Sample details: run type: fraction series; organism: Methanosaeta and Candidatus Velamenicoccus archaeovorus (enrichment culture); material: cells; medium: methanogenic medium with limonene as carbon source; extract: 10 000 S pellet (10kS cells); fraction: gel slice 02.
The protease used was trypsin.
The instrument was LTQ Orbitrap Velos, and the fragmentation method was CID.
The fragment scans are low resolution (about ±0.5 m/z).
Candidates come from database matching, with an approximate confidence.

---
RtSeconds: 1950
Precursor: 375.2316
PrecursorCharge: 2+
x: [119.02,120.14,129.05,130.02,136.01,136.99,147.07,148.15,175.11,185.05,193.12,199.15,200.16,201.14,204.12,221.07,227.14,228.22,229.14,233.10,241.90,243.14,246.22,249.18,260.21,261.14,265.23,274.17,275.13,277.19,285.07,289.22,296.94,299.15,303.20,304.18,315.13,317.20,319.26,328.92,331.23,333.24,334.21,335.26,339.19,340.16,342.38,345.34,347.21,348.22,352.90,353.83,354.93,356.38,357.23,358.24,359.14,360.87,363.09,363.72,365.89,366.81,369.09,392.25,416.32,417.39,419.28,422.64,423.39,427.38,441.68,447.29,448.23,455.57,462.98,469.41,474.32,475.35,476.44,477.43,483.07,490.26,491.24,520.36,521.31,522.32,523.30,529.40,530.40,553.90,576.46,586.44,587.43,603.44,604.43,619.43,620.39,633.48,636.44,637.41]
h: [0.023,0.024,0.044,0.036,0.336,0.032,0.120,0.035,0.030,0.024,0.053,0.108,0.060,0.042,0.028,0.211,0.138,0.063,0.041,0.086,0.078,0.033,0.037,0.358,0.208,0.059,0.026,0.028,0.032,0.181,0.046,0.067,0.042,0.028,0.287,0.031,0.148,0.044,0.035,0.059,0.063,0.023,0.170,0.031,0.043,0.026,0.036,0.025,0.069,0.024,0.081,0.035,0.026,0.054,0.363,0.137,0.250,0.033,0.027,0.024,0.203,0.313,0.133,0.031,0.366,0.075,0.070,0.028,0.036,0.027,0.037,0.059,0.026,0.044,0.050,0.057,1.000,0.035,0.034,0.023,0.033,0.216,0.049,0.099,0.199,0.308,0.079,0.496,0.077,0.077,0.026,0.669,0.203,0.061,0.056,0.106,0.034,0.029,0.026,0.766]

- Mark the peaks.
  147.07,y1 +K
246.22,y2 +V
303.20,y3 +G
416.32,y4 +I
529.40,y5 +L
586.44,y6 +G
221.07,b2 +YG
334.21,b3 +L
447.29,b4 +I
603.44,b6 +GV
193.12,a2
417.39,y4 isotope
530.40,y5 isotope
587.43,y6 isotope

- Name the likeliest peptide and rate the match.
  YGLIGVK
Estimated probability: 0.95
Not ruled out: none in contention

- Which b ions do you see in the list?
  b2, b3, b4 and b6.

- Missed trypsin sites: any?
  There are none.

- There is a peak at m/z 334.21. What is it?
  m/z 334.21 = b3; the first 3 residues (YGL), charge 1+.